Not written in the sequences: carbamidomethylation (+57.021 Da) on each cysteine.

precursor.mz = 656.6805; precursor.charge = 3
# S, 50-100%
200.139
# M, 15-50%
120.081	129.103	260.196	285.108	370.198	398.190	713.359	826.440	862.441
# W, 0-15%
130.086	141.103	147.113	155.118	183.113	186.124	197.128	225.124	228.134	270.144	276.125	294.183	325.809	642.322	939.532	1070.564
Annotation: 120.08 imm F | 129.10 y(1)-H2O | 130.09 y(1)-NH3 | 147.11 y(1) | 186.12 internal GK | 200.14 a(2) | 228.13 b(2) | 294.18 y(2) | 642.32 y(5) | 713.36 b(6) | 826.44 y(7) | 862.44 y(15)-NH3++ | 939.53 y(8) | 1070.56 y(9)
Suggested sequence: NIQLEDGKMILASNFFK
Conf.: high
PTMs: none | Calculated mass: 1967.0186 Da | Precursor error: +0.5 ppm | Bonds covered: 8 of 16 | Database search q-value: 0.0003 | Source protein: Cytosolic 10-formyltetrahydrofolate dehydrogenase (ALDH1L1, O75891) | Residues: 291-307 | Species: Homo sapiens | Precursor neutral mass: 1967.020 Da | Order taken from the database: N1-I2, Q3-D6, G7-K8, L11-A12, S13-F15

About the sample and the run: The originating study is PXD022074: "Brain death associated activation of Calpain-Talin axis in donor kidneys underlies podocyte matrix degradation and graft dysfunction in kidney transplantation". Origin (species): Homo sapiens. Sample details: run type: fraction series; material: kidney cortex biopsy, pooled; fraction: gel slice 09. The proteins underwent trypsin digestion. Instrument used: Q Exactive HF.